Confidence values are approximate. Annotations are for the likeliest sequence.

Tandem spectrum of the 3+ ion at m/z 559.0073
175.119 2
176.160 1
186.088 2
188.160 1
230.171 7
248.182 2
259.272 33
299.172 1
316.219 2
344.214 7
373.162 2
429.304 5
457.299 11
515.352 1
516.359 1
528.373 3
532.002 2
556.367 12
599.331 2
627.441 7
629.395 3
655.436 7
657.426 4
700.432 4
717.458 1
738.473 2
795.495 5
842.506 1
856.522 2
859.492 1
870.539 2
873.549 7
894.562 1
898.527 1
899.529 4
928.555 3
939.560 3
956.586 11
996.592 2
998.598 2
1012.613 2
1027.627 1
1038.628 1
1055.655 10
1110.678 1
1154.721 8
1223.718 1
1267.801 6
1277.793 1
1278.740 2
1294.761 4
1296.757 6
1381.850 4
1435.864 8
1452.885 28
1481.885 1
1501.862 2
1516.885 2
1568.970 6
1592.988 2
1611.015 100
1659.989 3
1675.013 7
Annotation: 175.119 y1 | 717.458 y4 | 873.549 y6 | 344.214 b1 | 457.299 b2 | 556.367 b3 | 655.436 b4 | 859.492 b6 | 515.352 y2-NH3 | 629.395 y3-NH3 | 700.432 y4-NH3 | 856.522 y6-NH3 | 956.586 y7-CH4SO | 1055.655 y8-CH4SO | 1154.721 y9-CH4SO | 1267.801 y10-CH4SO | 738.473 b5-CH4SO | 795.495 b6-CH4SO | 894.562 b7-CH4SO | 316.219 a1 | 429.304 a2 | 528.373 a3 | 627.441 a4 | 1675.013 prec | 230.171 tag ion
Hits:
  (+229.16)-NIVVM(+15.99)GVANK(+229.16)R - 99%
Molecular formula: C67[13C]8H133N19[15N]2O19S
Calculated mass: 1674.0016 Da
Cleavages seen: 8 of 10
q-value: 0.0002
Protein's organism: Bacillus subtilis
Observed mass: 1674.000 Da

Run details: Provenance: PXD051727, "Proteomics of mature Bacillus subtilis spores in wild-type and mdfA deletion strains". The material is from Bacillus subtilis PY79. The sample: strain: PY79; material: mature spores; extract: high pH reversed-phase peptide fraction; fraction: 8. Digestion was done with trypsin. The instrument used was Orbitrap Fusion.